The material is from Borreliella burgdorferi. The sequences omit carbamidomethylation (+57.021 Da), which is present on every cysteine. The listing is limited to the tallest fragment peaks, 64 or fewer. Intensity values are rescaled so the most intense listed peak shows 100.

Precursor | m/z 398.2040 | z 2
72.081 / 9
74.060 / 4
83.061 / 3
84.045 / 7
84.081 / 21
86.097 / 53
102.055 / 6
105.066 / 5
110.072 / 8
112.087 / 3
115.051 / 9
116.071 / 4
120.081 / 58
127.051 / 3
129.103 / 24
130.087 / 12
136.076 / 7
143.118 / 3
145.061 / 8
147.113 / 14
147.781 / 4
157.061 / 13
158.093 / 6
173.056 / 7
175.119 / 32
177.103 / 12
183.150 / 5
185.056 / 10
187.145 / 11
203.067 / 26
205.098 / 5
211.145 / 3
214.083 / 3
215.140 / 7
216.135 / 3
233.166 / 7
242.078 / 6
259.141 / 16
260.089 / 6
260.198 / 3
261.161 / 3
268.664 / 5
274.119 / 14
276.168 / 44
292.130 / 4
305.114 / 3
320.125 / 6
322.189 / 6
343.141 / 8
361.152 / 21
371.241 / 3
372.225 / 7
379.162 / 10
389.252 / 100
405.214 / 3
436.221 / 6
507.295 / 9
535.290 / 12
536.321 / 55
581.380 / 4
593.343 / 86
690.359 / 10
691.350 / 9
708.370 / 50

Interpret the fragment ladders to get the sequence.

Charge 2+ and m/z 398.2040 put the neutral mass of the precursor at 794.393 Da.

y ions: C-terminus first, starting mass water plus a proton (19.018):
y1 175.119: +156.101 = R
y2 276.168: +101.049 = T
y3 389.252: +113.084 = L/I
y4 536.321: +147.069 = F
y5 593.343: +57.022 = G
y6 708.370: +115.027 = tentatively D
Delta (MH+ - last y): 87.03 = S

b series, N-terminal residue first, counted from a proton (1.007):
b2 203.067: +202.060 = a gap (could be A + M, or D + S, in either order)
b3 260.089: +57.022 = G

That gives S{115.027}GFLTR; these steps do not settle the rest. I and L are not distinguished.

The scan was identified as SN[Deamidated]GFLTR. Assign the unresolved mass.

The gap of 115.027 is N[Deamidated], calculated 115.027.
The peptide's calculated mass is 794.392 Da.

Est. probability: 99%
Peak labels: 389.252 = y3; 593.343 = y5; 120.081 = immonium F; 536.321 = y4; 86.097 = immonium L/I; 708.370 = y6; 276.168 = y2; 175.119 = y1; 203.067 = b2; 259.141 = y2-NH3; 177.103 = internal GF-CO; 187.145 = internal LT-CO; 185.056 = b2-H2O; 690.359 = y6-H2O; 691.350 = y6-NH3; 145.061 = internal N[Deamidated]G-CO; 215.140 = internal LT; 173.056 = internal N[Deamidated]G; 233.166 = internal FL-CO; 372.225 = y3-NH3; 320.125 = internal N[Deamidated]GF; 158.093 = y1-NH3; 260.089 = b3; 242.078 = b3-H2O; 205.098 = internal GF; 268.664 = y4++; 74.060 = immonium T; 112.087 = immonium R-NH3; 261.161 = internal FL; 371.241 = y3-H2O